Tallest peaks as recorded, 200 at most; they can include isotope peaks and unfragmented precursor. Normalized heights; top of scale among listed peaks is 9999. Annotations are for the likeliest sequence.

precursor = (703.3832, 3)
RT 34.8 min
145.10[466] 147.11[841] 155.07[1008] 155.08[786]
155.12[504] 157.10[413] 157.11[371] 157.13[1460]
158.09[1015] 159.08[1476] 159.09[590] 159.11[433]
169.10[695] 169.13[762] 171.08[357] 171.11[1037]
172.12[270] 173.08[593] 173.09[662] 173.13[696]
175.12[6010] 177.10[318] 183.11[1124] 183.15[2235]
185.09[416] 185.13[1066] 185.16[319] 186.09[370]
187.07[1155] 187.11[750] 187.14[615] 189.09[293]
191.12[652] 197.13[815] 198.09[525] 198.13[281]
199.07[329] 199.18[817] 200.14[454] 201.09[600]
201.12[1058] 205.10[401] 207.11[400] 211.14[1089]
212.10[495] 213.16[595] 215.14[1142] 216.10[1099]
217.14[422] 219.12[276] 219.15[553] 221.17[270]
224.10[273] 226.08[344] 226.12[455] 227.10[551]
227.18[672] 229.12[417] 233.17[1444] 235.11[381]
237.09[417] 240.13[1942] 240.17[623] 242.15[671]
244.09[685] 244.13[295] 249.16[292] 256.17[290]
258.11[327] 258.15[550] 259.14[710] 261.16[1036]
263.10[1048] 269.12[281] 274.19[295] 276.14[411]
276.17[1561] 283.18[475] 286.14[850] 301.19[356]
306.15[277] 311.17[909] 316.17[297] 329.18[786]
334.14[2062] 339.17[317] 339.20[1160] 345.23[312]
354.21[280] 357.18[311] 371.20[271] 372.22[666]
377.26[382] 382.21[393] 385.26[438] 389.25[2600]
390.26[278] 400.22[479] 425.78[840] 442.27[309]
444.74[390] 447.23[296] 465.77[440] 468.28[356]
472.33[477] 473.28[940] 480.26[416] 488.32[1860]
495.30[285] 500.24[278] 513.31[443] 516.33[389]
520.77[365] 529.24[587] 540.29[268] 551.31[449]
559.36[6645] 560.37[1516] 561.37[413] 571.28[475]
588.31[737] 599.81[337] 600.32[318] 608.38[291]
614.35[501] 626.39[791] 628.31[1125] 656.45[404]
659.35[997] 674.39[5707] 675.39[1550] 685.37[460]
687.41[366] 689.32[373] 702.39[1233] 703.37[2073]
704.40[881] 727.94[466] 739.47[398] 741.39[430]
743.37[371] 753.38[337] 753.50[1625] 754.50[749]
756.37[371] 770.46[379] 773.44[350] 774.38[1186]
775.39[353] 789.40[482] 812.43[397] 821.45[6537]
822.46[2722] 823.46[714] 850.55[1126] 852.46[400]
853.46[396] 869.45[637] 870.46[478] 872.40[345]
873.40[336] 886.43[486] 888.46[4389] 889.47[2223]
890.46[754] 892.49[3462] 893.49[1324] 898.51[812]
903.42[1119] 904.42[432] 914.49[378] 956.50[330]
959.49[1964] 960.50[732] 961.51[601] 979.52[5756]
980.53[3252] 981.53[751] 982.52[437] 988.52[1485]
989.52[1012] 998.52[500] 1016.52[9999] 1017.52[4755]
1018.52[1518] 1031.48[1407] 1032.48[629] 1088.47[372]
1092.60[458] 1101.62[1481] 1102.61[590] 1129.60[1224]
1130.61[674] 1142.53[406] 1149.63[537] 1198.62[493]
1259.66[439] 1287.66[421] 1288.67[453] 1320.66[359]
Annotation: 1016.52: b10, 559.36: y5, 821.45: y7, 175.12: y1, 979.52: y9, 674.39: y6, 1017.52: b10 isotope, 888.46: b8, 892.49: y8, 980.53: y9 isotope, 822.46: y7 isotope, 389.25: y3, 889.47: b8 isotope, 334.14: int AFD, 959.49: b9, 240.13: int GLS-18, 488.32: y4, 276.17: y2, 675.39: y6 isotope, 1018.52: b10 2nd isotope, 560.37: y5 isotope, 159.08: int SA, 233.17: a2, 893.49: y8 isotope, 1129.60: b11, 187.07: int GE, 215.14: int LT, 183.11: int LS-18, 201.12: int LS, 263.10: int FD, 171.11: int GL, 261.16: b2, 158.09: y1-17, 659.35: y13-18^2, 286.14: int DAV, 197.13: int LT-18, 329.18: y6-17^2, 890.46: b8 2nd isotope, 981.53: y9 2nd isotope, 960.50: b9 isotope, 823.46: y7 2nd isotope, 259.14: y2-17, 173.13: int LS-28, 244.09: int DAG, 1130.61: b11 isotope, 242.15: int AGL, 372.22: y3-17, 173.09: int EA-28, 191.12: int AF-28, 187.14: int LT-28, 961.51: b9 2nd isotope, 201.09: int EA, 213.16: int LV, 258.15: int GLS, 1149.63: y11, 1198.62: b12-18, 685.37: b6-17, 1092.60: y10, 1288.67: b13 isotope, 1287.66: b13, 561.37: y5 2nd isotope, 444.74: b8^2, 516.33: b4, 235.11: int FD-28, 157.11: y1-18, 775.39: b15^2, 773.44: b7, 599.81: b12-18^2, 258.11: int GEA, 185.16: int LV-28, 600.32: b12-18^2 isotope, 357.18: int DAGL, 390.26: y3 isotope, 306.15: int SAF, 219.12: int AF, 172.12: int GL isotope
Top candidate: FLVRGEADAGLSAFDAVLTR [probable, 90%]
PTMs: none; Formula: C94H150N26O29; Calculated monoisotopic mass: 2107.1062 Da; Matched intensity: 61%; Source protein: RCK C-terminal domain-containing protein (NITMOv2_2059, A0A0K2GBZ5); Position in protein: 70-89; Taxon: Nitrospira moscoviensis; Precursor neutral mass: 2107.128 Da

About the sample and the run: The biological source of the sample is Nitrospira moscoviensis. Conditions of this sample: strain: M-1; genome: NZ_CP011801.1; material: cells; medium: NOB mineral salts medium with nitrite; setting: membrane bioreactor, steady state; extract: membrane protein fraction (DDM solubilised). The protease here was trypsin. Acquired on Q Exactive.